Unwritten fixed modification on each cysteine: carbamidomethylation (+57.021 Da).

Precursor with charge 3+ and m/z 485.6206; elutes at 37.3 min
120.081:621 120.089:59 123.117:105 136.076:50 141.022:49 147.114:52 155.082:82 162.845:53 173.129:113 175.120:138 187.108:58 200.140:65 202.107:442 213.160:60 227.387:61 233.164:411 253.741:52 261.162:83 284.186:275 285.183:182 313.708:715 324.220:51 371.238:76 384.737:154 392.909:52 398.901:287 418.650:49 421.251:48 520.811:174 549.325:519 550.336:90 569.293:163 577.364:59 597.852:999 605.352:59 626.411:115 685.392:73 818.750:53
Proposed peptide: FLPGSLVDVRPVR
Estimated probability: 0.99
Next best: n/a
Molecular formula: C67H111N19O17 | Theoretical neutral mass: 1453.8405 Da | Precursor error: -0.4 ppm | Bonds covered: 6 of 12 | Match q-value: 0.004 | Species: Escherichia coli | Measured neutral mass: 1453.840 Da | Specificity: one end was not made by the enzyme
Peak identities: y11(2+) (597.852) | y5(2+) (313.708) | imm F (120.081) | y10(2+) (549.325) | a2 (233.164) | y11(3+) (398.901) | y9(2+) (520.811) | internal PGSLVD (569.293) | y1 (175.120) | y5 (626.411) | b2 (261.162) | internal PG (155.082) | y3 (371.238) | internal LV (213.160)

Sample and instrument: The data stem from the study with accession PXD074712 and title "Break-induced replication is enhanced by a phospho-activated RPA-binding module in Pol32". Species in the dataset: Escherichia coli and Saccharomyces cerevisiae. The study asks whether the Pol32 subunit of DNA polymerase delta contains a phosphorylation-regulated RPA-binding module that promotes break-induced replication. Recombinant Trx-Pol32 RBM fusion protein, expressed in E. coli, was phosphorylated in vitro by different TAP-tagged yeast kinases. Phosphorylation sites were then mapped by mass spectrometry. Trx-Pol32 RBM kinase reactions were reduced with TCEP, alkylated with iodoacetamide, desalted, digested with trypsin, cleaned up on C18, with optional TiO2 phosphopeptide enrichment. nanoLC on PepMap Neo C18, Orbitrap Exploris 480 with FAIMS, DDA HCD. Peptides were produced with trypsin as the protease. Setup: Orbitrap Exploris 480, HCD.